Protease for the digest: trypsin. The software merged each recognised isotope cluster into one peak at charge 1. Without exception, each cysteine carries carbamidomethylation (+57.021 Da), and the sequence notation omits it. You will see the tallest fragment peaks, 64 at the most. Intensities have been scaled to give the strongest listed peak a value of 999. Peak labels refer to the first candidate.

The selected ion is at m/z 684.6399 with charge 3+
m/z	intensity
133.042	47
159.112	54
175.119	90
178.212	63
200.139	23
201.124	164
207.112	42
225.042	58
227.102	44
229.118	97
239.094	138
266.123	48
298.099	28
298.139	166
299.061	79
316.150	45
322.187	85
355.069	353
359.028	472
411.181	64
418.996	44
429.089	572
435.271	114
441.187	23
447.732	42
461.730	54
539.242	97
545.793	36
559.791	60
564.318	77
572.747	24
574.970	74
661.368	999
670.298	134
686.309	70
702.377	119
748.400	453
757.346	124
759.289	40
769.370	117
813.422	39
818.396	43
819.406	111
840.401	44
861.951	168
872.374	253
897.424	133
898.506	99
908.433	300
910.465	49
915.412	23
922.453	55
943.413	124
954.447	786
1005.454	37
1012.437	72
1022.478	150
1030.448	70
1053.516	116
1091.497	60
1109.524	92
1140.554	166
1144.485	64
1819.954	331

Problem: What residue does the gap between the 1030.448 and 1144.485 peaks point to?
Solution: Observed 114.037, residue mass 114.043, matched to asparagine (N).

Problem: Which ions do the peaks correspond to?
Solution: {"175.12": "y_1", "322.19": "y_2", "435.27": "y_3", "564.32": "y_4", "661.37": "y_5", "748.40": "y_6", "908.43": "y_7", "1022.48": "y_8", "411.18": "b_3", "539.24": "b_4", "686.31": "b_5", "757.35": "b_6", "872.37": "b_7", "943.41": "b_8", "1030.45": "b_9", "1144.49": "b_10", "572.75": "b_10++", "1005.45": "y_8-NH3", "1091.50": "y_9-H2O", "1012.44": "b_9-H2O", "915.41": "a_8", "133.04": "imm(C(cam))"}

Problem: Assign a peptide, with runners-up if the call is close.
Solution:
1. LCHQFADASNCSPEIFR - 99%